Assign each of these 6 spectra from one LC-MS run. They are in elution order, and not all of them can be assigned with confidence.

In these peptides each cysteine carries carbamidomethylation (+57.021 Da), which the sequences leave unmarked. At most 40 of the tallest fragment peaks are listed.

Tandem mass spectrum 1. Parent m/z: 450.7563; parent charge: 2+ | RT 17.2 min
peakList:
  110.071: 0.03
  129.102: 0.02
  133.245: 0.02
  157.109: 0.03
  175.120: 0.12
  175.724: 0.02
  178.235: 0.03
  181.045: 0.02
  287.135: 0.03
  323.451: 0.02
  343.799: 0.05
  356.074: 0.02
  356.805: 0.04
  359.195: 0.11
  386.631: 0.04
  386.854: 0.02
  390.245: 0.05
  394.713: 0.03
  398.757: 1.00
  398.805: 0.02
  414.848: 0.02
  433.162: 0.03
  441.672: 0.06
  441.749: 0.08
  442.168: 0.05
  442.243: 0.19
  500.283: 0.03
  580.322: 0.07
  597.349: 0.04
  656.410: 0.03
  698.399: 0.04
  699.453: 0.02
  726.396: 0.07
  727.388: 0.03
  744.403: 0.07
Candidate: not identified

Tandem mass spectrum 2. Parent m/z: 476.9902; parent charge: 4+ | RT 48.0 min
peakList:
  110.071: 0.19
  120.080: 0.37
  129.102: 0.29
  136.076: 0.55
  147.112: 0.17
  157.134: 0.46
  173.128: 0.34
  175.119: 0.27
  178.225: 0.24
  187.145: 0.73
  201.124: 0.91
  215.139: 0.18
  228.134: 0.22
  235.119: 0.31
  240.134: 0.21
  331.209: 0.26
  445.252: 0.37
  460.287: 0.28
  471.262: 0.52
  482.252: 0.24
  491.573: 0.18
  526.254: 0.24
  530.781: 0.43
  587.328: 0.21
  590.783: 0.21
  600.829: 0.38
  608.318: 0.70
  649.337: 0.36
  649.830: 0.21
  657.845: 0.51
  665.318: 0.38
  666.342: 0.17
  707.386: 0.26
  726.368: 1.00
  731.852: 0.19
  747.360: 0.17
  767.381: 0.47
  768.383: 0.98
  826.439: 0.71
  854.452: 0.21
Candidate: TLSPHYNHTFVYNGVR
ID confidence: 90%
Next best: nothing close
Marked peaks:
110.071  Imm-H
120.080  Imm-F
136.076  Imm-Y
175.119  y1
187.145  a2
215.139  b2
331.209  y3
445.252  y4
526.254  b9^2
590.783  b10-H2O^2
608.318  y5
707.386  y6
854.452  y7

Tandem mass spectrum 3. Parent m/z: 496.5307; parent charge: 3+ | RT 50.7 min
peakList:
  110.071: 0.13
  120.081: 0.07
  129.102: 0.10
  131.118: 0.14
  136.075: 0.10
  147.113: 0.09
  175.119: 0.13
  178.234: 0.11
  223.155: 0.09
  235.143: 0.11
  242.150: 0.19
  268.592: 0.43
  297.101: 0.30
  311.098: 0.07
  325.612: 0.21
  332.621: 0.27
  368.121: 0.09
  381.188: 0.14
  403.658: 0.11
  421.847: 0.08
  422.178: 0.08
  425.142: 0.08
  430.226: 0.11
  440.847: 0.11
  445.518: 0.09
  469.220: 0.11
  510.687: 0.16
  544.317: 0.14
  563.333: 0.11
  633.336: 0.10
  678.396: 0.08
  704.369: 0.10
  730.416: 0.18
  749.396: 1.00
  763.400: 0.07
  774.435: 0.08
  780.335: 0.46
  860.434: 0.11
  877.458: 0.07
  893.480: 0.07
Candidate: unknown

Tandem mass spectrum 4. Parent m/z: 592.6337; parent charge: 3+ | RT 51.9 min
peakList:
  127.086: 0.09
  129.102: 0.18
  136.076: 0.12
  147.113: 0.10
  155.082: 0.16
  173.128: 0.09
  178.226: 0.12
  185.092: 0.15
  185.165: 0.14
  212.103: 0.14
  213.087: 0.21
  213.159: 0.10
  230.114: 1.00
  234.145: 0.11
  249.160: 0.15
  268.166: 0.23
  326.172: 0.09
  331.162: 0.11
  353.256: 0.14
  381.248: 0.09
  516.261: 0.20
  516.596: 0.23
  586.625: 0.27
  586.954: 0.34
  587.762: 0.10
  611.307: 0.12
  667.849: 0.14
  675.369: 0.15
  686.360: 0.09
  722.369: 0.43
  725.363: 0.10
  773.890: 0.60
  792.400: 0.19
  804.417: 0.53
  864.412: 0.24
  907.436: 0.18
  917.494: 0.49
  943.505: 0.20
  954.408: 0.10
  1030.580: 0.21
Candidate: QTPDLAENGKPWTYR
ID confidence: 80%
Next best: nothing close
Marked peaks:
136.076  Imm-Y
212.103  b2-H2O
213.087  b2-NH3
230.114  b2
326.172  int(PDL)
516.261  y13^3
516.596  y13^3 M+1
586.625  p-H2O^3
586.954  p-NH3^3
611.307  y10^2
667.849  y11^2
722.369  y5
725.363  y12^2
773.890  y13^2

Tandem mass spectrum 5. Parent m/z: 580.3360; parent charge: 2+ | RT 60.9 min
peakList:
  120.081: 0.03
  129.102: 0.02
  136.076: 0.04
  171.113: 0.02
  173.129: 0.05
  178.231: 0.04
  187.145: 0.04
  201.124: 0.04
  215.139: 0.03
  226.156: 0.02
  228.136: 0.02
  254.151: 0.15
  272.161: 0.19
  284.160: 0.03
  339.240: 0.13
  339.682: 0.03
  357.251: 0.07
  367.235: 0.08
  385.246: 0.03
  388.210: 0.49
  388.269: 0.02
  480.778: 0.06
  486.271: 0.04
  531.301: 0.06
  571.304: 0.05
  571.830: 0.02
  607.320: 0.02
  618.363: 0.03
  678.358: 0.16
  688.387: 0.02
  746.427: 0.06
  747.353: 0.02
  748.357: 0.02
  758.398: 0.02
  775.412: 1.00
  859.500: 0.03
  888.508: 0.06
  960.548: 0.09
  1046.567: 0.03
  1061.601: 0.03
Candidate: ALSLPETLTSK
ID confidence: 30%
Next best: nothing close
Marked peaks:
129.102  y1-H2O
215.139  int(TL)
254.151  b3-H2O
272.161  b3
339.682  y6^2
367.235  b4-H2O
385.246  b4
388.210  y7^2
531.301  y5-H2O
571.830  p-NH3^2
678.358  y6
758.398  y7-NH3
775.412  y7
888.508  y8

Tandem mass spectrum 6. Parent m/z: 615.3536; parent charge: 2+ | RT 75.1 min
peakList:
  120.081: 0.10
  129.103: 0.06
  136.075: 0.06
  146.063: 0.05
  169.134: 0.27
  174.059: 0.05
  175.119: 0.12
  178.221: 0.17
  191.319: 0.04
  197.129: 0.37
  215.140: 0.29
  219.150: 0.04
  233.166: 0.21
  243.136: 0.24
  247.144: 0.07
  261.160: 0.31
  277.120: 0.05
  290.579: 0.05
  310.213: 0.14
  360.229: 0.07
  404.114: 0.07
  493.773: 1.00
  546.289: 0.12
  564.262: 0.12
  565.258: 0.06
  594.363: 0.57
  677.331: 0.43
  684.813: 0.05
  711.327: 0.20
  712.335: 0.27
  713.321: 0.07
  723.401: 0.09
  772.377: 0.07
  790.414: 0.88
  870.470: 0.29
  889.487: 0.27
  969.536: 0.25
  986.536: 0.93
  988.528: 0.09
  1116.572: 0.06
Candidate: IFVFEPPPGVK
ID confidence: 80%
Next best: nothing close
Marked peaks:
120.081  Imm-F
129.103  y1-H2O
233.166  a2
261.160  b2
360.229  b3
594.363  y6
723.401  y7
870.470  y8
969.536  y9

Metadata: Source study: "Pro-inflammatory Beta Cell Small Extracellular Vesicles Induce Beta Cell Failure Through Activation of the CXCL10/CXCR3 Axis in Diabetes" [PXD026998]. The material is from Mus musculus. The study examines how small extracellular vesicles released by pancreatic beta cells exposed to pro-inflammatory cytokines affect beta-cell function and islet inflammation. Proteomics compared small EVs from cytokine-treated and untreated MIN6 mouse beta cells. Sample details: strain: MIN6; material: small extracellular vesicles from beta cells. The protease used was trypsin. Spectra were acquired by HCD fragmentation; the instrument was Orbitrap Fusion Lumos.